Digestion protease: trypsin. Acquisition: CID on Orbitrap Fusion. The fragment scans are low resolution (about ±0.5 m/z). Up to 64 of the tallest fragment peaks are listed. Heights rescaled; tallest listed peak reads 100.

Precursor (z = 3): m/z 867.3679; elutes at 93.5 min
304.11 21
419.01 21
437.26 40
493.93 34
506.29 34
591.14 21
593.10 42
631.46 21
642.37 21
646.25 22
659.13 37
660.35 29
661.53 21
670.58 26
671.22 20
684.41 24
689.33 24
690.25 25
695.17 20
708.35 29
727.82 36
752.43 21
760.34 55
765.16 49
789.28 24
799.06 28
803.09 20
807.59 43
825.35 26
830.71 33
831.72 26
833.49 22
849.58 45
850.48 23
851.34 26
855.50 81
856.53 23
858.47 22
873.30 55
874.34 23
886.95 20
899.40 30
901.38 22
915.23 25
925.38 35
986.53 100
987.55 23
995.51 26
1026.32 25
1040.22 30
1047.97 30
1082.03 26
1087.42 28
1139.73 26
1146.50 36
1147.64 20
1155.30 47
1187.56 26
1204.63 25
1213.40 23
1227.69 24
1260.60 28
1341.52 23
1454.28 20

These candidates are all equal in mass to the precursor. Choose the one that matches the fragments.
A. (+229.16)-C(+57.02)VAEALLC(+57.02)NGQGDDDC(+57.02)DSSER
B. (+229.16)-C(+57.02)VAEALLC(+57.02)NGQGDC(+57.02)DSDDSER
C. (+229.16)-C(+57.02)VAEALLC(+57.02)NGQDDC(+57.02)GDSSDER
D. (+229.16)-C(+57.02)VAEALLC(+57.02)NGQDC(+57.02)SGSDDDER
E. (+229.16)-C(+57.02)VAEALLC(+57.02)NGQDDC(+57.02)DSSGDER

C, i.e. (+229.16)-C(+57.02)VAEALLC(+57.02)NGQDDC(+57.02)GDSSDER. How many b and y ions match? 14 for A, 15 for B, 20 for C, 15 for D and 17 for E.

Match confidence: almost certain
Annotated peaks: 304.11: y2, 419.01: y3, 506.29: y4, 593.10: y5, 642.37: y11(2+), 659.13: b10(2+), 670.58: y12(2+), 689.33: b4, 690.25: y6-H2O, 708.35: y6, 727.82: y13(2+), 760.34: b5, 765.16: y7, 807.59: y14(2+), 855.50: b6-H2O or y15-H2O(2+), 873.30: b6, 874.34: b6 isotope, 925.38: y8, 986.53: b7, 987.55: b7 isotope, 995.51: b16-H2O(2+), 1040.22: y9, 1047.97: b17(2+), 1146.50: b8, 1147.64: b8 isotope, 1155.30: y10, 1204.63: b20-H2O(2+), 1213.40: b20(2+), 1260.60: b9, 1454.28: y13